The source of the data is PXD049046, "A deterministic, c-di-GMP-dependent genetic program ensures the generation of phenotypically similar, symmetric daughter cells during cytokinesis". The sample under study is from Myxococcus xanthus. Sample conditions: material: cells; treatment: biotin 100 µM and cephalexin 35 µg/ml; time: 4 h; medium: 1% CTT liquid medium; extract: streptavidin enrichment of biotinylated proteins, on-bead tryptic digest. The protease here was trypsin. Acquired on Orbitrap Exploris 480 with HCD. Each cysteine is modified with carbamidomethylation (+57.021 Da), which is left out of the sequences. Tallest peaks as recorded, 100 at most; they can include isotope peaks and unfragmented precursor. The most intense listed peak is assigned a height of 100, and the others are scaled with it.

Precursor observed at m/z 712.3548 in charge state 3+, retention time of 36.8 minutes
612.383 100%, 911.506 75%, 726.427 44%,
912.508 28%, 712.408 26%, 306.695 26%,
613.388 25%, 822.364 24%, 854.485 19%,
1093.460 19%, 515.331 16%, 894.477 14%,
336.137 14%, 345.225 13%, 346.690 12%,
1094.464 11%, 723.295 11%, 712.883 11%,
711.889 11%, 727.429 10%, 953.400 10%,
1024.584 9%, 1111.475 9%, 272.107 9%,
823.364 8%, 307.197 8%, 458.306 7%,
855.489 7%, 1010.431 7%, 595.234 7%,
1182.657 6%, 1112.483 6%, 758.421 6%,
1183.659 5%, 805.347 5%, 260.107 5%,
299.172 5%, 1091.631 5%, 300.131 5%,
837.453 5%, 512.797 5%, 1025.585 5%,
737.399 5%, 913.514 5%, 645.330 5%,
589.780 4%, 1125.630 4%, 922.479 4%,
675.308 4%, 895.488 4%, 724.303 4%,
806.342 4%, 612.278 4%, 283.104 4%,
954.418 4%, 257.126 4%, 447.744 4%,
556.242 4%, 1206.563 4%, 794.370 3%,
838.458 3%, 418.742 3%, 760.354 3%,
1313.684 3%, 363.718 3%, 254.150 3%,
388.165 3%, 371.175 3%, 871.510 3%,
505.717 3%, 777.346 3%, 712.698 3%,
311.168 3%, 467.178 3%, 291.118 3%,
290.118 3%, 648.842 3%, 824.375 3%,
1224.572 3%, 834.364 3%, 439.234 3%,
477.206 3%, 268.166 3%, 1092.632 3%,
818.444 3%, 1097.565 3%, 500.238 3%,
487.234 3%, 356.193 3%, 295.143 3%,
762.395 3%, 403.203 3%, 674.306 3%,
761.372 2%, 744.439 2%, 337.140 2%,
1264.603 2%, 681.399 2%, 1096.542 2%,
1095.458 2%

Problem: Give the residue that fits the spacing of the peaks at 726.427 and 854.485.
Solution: Difference 128.058, in line with glutamine (Q) (residue mass 128.059).

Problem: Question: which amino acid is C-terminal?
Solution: R, arginine.

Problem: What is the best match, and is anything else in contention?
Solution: FGMMQQVMGTIGQNPGLLGR - near certain

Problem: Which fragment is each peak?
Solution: 257.126 int. QQ, 260.107 int. MQ, 268.166 int. PGL, 272.107 int. MGT-H2O, 290.118 int. MGT, 299.172 int. IGQ, 300.131 int. GQN, 306.695 y6++, 307.197 y6++ isotope, 336.137 b3, 337.140 b3 isotope, 345.225 y3, 356.193 int. QQV, 363.718 y7++, 388.165 int. MQQ, 403.203 int. MGTI, 447.744 y9-NH3++, 458.306 y4, 467.178 b4, 487.234 int. MQQV, 512.797 y10++, 515.331 y5, 595.234 b5, 612.383 y6, 613.388 y6 isotope, 648.842 y13-NH3++, 723.295 b6, 724.303 b6 isotope, 726.427 y7, 727.429 y7 isotope, 762.395 y15-NH3++, 794.370 a7, 805.347 b7-NH3, 822.364 b7, 823.364 b7 isotope, 837.453 y8-NH3, 838.458 y8-NH3 isotope, 854.485 y8, 855.489 y8 isotope, 894.477 y9-NH3, 895.488 y9-NH3 isotope, 911.506 y9, 912.508 y9 isotope, 913.514 y9 2nd isotope, 953.400 b8, 1010.431 b9, 1024.584 y10, 1025.585 y10 isotope, 1093.460 b10-H2O, 1094.464 b10-H2O isotope, 1095.458 b10-H2O 2nd isotope, 1111.475 b10, 1112.483 b10 isotope, 1125.630 y11, 1182.657 y12, 1183.659 y12 isotope, 1224.572 b11

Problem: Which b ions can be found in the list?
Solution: b3, b4, b5, b6, b7, b8, b9, b10 and b11.

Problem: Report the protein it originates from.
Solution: Signal recognition particle protein (ffh, A0AAE6G2Y4), residues 426 to 445.

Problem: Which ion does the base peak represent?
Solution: The identity of the m/z 612.383 peak is y6: the last 6 residues (PGLLGR), charge 1+.

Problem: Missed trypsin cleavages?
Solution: Count: 0.